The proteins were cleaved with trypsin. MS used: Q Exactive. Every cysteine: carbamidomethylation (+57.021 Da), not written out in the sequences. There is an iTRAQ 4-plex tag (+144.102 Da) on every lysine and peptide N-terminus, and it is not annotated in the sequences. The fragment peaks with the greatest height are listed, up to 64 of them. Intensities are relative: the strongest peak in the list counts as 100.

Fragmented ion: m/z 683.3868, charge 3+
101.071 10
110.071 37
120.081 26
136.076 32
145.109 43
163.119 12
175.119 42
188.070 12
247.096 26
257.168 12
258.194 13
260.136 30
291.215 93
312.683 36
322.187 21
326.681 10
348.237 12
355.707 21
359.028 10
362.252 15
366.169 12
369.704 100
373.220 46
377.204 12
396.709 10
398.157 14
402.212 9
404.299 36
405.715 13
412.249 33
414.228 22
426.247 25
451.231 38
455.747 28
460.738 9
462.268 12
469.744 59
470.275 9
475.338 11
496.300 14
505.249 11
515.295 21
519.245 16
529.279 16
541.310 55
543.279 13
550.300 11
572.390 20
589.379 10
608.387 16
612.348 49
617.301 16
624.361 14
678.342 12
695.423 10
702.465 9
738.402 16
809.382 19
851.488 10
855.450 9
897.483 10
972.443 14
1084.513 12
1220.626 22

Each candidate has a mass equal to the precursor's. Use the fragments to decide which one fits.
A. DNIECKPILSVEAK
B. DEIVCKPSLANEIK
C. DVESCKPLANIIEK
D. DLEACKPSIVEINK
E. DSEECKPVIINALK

DSEECKPVIINALK (E).

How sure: firm
Interpreted peaks: 291.215 y(1), 404.299 y(2), 475.338 y(3), 589.379 y(4), 702.465 y(5), 851.488 y(12)++, 260.136 b(1), 519.245 b(6)++, 617.301 b(8)++, 145.109 whole tag